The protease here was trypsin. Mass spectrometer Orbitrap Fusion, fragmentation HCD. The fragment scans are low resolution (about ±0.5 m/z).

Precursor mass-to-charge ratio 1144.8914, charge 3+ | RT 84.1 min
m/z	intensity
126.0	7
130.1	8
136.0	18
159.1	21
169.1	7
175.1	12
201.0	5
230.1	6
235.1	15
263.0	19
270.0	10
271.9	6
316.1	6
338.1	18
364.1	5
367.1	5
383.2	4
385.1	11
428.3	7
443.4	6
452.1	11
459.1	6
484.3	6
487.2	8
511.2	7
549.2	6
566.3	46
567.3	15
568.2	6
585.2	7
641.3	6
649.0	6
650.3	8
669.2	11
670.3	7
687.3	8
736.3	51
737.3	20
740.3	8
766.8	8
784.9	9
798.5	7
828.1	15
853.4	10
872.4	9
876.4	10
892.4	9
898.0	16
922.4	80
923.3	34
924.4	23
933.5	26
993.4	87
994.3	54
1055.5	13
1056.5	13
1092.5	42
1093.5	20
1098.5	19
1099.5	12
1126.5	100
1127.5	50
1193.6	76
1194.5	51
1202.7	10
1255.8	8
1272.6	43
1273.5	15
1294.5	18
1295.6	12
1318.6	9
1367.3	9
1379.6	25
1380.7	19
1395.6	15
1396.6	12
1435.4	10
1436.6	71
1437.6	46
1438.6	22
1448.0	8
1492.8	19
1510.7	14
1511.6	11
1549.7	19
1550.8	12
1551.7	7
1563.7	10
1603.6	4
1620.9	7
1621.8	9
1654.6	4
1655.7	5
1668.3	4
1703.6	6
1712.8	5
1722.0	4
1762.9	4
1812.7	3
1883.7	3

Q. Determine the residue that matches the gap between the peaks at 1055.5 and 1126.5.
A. Between the peaks lies a gap of 71.0, matching alanine (A), for which the residue mass is 71.0.

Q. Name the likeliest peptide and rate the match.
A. YVLTGRYDSAPATDGSGTALGWTVAWK(+42.01)NNYR
Estimated probability: 90%

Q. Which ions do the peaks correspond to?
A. y1 +R at 175.1, y2 +Y at 338.1, y3 +N at 452.1, y4 +N at 566.3, y5 +K(+42.01) at 736.3, y6 +W at 922.4, y7 +A at 993.4, y8 +V at 1092.5, y9 +T at 1193.6, y10 +W at 1379.6, y11 +G at 1436.6, y12 +L at 1549.7, b2 +YV at 263.0, b7 at 853.4, b9 +DS at 1055.5, b10 +A at 1126.5, b12 +PA at 1294.5, b13 +T at 1395.6, b14 +D at 1510.7, b15 2+ +G at 784.9, b16 +S at 1654.6, b16 2+ at 828.1, b18 +GT at 1812.7, b19 +A at 1883.7, y4-NH3 at 549.2, b4-H2O at 459.1, b18-H2O 2+ at 898.0, a2 at 235.1, a10 at 1098.5, y16 2+ or b19-H2O 2+ at 933.5, immonium Y at 136.0, immonium W at 159.1, y4 13C at 567.3, y5 13C at 737.3, y6 13C at 923.3, y7 13C at 994.3, y8 13C at 1093.5, b10 13C at 1127.5, y9 13C at 1194.5, b12 13C at 1295.6, y10 13C at 1380.7, b13 13C at 1396.6, y11 13C at 1437.6, b14 13C at 1511.6, y12 13C at 1550.8, b16 13C at 1655.7

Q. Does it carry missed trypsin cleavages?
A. 1 left uncut: after R6.

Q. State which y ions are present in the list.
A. y1, y2, y3, y4, y5, y6, y7, y8, y9, y10, y11 and y12.

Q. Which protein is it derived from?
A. Streptavidin (P22629, Streptomyces avidinii), residues 78 to 108.

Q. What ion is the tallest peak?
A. The identity of the m/z 1126.5 peak is b10: the first 10 residues (YVLTGRYDSA), charge 1+.